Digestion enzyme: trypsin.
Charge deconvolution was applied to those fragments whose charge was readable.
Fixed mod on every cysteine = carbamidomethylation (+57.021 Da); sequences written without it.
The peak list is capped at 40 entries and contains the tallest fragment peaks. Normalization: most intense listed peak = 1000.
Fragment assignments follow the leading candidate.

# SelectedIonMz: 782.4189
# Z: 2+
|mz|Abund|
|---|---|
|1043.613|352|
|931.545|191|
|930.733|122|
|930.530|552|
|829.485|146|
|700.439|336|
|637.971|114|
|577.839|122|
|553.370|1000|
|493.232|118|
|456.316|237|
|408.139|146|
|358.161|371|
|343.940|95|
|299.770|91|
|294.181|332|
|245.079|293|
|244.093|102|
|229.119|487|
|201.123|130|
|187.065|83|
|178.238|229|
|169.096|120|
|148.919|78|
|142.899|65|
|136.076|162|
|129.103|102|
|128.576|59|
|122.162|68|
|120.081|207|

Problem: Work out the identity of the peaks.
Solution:
456.316 → y4
553.370 → y5
700.439 → y6
829.485 → y7
930.530 → y8
1043.613 → y9
229.119 → b2
358.161 → b3
129.103 → y1-H2O
201.123 → a2
245.079 → int DE
294.181 → int PPV
408.139 → int DEY
120.081 → Imm-F
136.076 → Imm-Y

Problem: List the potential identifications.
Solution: LDEYLTEFPPVIK, probability 0.99